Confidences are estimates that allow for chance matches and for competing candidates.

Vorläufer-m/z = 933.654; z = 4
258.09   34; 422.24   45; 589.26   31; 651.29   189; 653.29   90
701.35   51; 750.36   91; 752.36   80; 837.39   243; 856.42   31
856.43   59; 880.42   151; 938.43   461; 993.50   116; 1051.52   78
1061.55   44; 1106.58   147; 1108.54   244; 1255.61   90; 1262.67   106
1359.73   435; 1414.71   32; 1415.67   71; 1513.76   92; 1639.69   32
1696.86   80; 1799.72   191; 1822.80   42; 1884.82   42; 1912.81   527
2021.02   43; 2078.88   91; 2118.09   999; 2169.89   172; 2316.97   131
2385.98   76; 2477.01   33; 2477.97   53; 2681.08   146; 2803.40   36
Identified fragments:
mz,ion
1912.81,b17
938.43,y8
1108.54,y10
837.39,y7
1799.72,b16
651.29,y5
2169.89,b19
2681.08,b23
2316.97,b20
750.36,y6
1255.61,y11
1051.52,y9
1884.82,a17
258.09,int. PC(+57.02)
2477.01,b21
1639.69,b15
Best hit: GPC(+57.02)PDGHFYLEHSAAC(+57.02)LPC(+57.02)FC(+57.02)FGITSVC(+57.02)QSTR
Estimated confidence: fairly confident
Also possible: none found
PTMs: carbamidomethylation on C3, carbamidomethylation on C16, carbamidomethylation on C19, carbamidomethylation on C21 and carbamidomethylation on C28 | Formula: C160H235N45O49S5 | Theoretical neutral mass: 3730.5884 Da | Intensity explained: 47% | Source protein: Basement membrane-specific heparan sulfate proteoglycan core protein (HSPG2, P98160) | Location: 503-534 | Protein's organism: Homo sapiens | Observed mass: 3730.587 Da

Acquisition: This one is from Homo sapiens. Observational proteomic study comparing podocyte proteins in laser-microdissected glomeruli from kidney biopsies of adults with minimal change disease and primary focal segmental glomerulosclerosis against membranous nephropathy (proteinuric control) and time-zero kidney transplant biopsies (nonproteinuric control). Each case was processed and analysed separately by label-free LC-MS/MS. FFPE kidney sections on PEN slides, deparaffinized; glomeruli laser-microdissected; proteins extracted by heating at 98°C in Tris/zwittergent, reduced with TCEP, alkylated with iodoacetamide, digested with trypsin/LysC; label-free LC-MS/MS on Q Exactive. Conditions of this sample: material: kidney glomeruli (laser-microdissected, FFPE biopsy); clinical group: membranous nephropathy. Proteolysis was carried out with trypsin. For these measurements the instrument was Q Exactive.